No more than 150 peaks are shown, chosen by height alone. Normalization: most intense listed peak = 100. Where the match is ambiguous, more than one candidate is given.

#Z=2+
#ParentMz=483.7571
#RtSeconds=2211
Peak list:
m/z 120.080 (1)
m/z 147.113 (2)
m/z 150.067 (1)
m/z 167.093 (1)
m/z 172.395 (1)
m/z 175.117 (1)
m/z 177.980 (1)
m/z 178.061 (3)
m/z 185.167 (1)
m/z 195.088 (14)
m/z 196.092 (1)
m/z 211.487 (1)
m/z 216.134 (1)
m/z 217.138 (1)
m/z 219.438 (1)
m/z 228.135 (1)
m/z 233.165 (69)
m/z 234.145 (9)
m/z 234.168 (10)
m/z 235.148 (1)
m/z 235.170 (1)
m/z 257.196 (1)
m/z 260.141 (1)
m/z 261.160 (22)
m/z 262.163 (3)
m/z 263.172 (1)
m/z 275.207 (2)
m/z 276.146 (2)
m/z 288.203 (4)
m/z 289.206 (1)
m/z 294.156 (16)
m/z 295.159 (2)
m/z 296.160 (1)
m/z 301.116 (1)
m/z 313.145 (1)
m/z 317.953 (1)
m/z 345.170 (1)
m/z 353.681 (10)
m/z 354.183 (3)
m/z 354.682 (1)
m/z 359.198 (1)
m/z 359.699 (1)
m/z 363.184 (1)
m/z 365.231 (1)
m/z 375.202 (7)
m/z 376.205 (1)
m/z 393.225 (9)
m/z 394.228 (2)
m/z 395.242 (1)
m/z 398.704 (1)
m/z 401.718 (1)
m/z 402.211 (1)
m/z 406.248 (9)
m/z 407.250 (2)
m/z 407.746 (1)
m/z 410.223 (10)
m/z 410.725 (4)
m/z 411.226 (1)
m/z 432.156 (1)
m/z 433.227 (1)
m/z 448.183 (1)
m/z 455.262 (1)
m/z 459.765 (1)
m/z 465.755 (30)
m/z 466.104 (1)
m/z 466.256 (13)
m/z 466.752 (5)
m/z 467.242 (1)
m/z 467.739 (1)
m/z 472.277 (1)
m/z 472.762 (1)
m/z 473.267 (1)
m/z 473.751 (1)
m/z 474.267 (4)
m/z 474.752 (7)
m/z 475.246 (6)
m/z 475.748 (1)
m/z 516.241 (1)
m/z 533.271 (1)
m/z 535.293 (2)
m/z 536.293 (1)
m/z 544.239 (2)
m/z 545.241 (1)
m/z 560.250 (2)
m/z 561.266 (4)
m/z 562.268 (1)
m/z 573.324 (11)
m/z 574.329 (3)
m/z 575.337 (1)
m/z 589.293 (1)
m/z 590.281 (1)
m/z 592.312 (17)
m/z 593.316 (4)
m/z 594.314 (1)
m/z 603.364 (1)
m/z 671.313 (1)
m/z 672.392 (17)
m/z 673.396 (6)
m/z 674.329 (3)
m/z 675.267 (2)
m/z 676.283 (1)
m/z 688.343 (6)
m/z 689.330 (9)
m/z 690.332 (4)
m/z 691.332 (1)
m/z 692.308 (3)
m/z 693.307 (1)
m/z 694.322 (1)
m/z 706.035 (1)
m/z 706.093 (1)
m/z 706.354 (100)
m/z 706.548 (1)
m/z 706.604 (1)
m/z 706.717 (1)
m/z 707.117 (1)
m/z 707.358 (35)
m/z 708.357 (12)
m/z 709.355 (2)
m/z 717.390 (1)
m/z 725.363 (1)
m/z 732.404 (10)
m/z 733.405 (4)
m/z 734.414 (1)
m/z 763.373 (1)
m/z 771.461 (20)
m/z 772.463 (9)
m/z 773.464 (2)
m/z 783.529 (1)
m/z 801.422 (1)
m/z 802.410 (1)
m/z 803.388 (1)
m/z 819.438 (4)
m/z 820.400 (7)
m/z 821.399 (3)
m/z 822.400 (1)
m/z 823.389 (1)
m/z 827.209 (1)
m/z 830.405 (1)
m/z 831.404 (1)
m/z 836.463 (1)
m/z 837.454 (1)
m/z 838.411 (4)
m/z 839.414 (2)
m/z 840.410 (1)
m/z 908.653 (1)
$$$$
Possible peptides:
- FINGEMKK - 99%
Mods: none
Molecular formula: C43H71N11O12S
Theoretical neutral mass: 965.5004 Da
Backbone bonds with an ion: 7 of 7
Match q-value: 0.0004
Neutral mass: 965.500 Da
Ion assignments: 120.080 imm F, 147.113 y1, 228.135 int. IN, 233.165 a2, 234.168 a2 iso1, 235.170 a2 iso2, 257.196 y2-H2O, 260.141 int. MK, 261.160 b2, 262.163 b2 iso1, 275.207 y2, 301.116 int. NGE, 345.170 y6-NH3 2+, 353.681 y6 2+, 354.183 y6 2+ iso1, 354.682 y6 2+ iso2, 375.202 b3, 376.205 b3 iso1, 406.248 y3, 407.250 y3 iso1, 410.223 y7 2+, 410.725 y7 2+ iso1, 411.226 y7 2+ iso2, 432.156 int. NGEM, 474.752 prec-H2O 2+, 475.246 prec-NH3 2+, 475.748 prec-NH3 2+ iso1, 533.271 a5, 535.293 y4, 536.293 y4 iso1, 544.239 b5-NH3, 545.241 b5-NH3 iso1, 561.266 b5, 562.268 b5 iso1, 592.312 y5, 593.316 y5 iso1, 594.314 y5 iso2, 688.343 y6-H2O, 689.330 y6-NH3, 690.332 y6-NH3 iso1, 691.332 y6-NH3 iso2, 692.308 b6, 693.307 b6 iso1, 706.354 y6, 801.422 y7-H2O, 802.410 y7-NH3, 819.438 y7, 820.400 b7, 821.399 b7 iso1, 822.400 b7 iso2

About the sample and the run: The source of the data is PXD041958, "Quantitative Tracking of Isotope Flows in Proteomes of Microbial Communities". Chemoautotrophic acid mine drainage biofilms grown in laboratory bioreactors with (15NH4)2SO4 as nitrogen source; whole-cell protein extract digested and analysed by LC-MS/MS on an LTQ Orbitrap Velos with Orbitrap MS2. Experimental condition: organism: acid mine drainage microbial community; material: biofilm; time: time point 0; setting: laboratory bioreactor, 40 °C, aerobic. Peptides were generated by digestion with trypsin. Data were collected with CID fragmentation on LTQ Orbitrap Velos.